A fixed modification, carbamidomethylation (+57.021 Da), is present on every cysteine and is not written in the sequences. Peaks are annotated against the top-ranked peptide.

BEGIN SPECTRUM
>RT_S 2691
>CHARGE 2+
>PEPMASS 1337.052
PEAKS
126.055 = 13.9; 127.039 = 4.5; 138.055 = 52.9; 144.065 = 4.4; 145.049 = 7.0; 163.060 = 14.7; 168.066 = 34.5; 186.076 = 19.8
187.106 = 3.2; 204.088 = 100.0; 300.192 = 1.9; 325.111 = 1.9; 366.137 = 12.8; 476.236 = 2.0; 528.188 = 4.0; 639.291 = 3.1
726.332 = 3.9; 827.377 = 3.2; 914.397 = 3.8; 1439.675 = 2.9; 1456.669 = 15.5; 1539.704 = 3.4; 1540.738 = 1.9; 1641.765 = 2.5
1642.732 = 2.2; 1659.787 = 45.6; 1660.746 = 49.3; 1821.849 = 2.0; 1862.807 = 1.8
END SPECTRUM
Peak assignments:
y4 476.236
y5 +Y 639.291
y6 +S 726.332
y7 +T 827.377
y8 +S 914.397
b2 +SV 187.106
b3 +L 300.192
HexNAc fragment 138.055
HexNAc fragment 144.065
HexNAc-2H2O 168.066
HexNAc-H2O 186.076
HexNAc 204.088
HexHexNAc 366.137
Hex2HexNAc 528.188
Y0 1456.669
Y1 1659.787
Y2 1862.807
Top hit: SVLEN[+1216.4229]STSYEEAK
Confidence in the match: fairly confident
Modified residues: an N-glycan of composition HexNAc2Hex5 on N5
Intensity explained: 75%
Bonds covered: 7 of 12
Protein: Acid ceramidase (Asah1, Q6P7S1)
Protein positions: 254-266
Precursor neutral mass: 2672.089 Da
Residues the ladder does not order: S1-V2, E4-N5, E10-K13

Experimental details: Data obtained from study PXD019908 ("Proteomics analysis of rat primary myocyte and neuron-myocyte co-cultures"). Sample source (organism): Rattus norvegicus. The proteins had been digested by trypsin. What were the spectra measured on? Q Exactive.